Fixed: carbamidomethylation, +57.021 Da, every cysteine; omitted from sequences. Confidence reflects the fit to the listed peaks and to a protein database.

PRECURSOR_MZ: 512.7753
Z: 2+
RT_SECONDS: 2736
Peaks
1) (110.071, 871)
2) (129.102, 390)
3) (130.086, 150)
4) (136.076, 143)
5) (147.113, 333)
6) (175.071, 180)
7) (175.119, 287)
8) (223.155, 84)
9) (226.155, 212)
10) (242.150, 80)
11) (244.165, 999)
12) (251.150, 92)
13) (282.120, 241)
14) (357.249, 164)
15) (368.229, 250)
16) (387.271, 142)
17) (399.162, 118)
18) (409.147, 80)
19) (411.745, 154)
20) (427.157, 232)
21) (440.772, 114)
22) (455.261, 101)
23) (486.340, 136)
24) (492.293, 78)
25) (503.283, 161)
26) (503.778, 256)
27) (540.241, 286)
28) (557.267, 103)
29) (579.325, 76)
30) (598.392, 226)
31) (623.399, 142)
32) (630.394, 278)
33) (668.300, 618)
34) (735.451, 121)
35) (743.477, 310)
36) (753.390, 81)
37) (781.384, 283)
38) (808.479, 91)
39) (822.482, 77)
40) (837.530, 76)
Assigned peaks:
  147.113 y1 +K
  244.165 y2 +P
  357.249 y3 +L
  598.392 y5 +LQ
  735.451 y6 +H
  368.229 y6 2+
  822.482 y7 +S
  411.745 y7 2+
  455.261 y8 2+ +S
  427.157 b4
  540.241 b5 +L
  668.300 b6 +Q
  781.384 b7 +L
  129.102 y1-H2O
  130.086 y1-NH3
  226.155 y2-H2O
  409.147 b4-H2O
  175.071 a2
  399.162 a4
  753.390 a7
  223.155 int(HL-CO)
  242.150 int(LQ)
  251.150 int(HL)
  492.293 int(HLQL)
  110.071 imm H
Suggested sequence: DSSHLQLPK [99%]
Elemental formula: C44H73N13O15
Monoisotopic mass: 1023.5349 Da
Precursor mass error: +1.1 ppm
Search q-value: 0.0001
From protein: Ankyrin repeat domain 33B (ANKRD33B, E1BQ20)
Neutral mass: 1023.536 Da
Residues the ladder does not order: none

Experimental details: Sample: Bos taurus. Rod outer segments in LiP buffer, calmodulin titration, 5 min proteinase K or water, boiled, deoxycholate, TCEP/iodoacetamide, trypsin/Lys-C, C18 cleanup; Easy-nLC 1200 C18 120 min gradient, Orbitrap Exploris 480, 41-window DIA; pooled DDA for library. Peptides were generated by digestion with trypsin. Fragment spectra were generated by HCD and measured on Orbitrap Exploris 480.